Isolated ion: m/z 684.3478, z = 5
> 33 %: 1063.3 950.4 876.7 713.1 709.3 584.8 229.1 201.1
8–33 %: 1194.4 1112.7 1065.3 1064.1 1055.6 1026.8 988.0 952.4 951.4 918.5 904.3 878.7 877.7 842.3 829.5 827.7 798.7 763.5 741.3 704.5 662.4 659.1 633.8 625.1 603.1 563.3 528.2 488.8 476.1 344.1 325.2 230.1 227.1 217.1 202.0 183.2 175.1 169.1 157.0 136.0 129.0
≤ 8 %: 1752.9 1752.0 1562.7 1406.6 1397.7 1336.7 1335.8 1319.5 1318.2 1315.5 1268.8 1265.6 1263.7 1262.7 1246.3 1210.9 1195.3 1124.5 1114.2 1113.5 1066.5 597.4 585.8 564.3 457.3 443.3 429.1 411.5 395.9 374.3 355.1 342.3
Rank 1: LDLDLPVQHYVPEFPEKEYEGEKVSVTTR [99%]
Modifications: none; Molecular formula: C155H237N37O50; Error: -3.3 ppm; Bond coverage: 18 of 28; Protein match: Serine beta-lactamase-like protein LACTB, mitochondrial (Lactb, Q9EP89); Species: Mus musculus; Precursor neutral mass: 3416.703 Da; Stretches of unproven order: L1-D2, L5-Q8, P12-E13, P15-E16, Y19-E20, G21-E22, V26-T28
Fragment assignments: 175.1 is y1; 476.1 is y4; 563.3 is y5; 662.4 is y6; 395.9 is y7^2; 488.8 is y9^2; 1268.8 is y11; 1397.7 is y12; 763.5 is y13^2; 1752.0 is y15; 876.7 is y15^2; 584.8 is y15^3; 633.8 is y16^3; 1063.3 is y18^2; 709.3 is y18^3; 1112.7 is y19^2; 1194.4 is y20^2; 1262.7 is y21^2; 842.3 is y21^3; 988.0 is y25^3; 229.1 is b2; 342.3 is b3; 457.3 is b4; 157.0 is y1-H2O; 201.1 is a2; 1265.6 is a11; 950.4 is y16^2 or y24^3; 136.0 is imm(Y); 564.3 is y5 M+1; 1752.9 is y15 M+1

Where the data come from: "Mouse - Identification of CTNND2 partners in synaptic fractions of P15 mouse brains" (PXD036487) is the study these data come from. The sample was prepared from Mus musculus. Experimental condition: strain: Swiss; material: brain synaptic membrane fraction; time: postnatal day 15. The proteins were cleaved with trypsin. Which instrument and fragmentation? Orbitrap Fusion and HCD. Expect fragment mass errors of up to 0.5 m/z.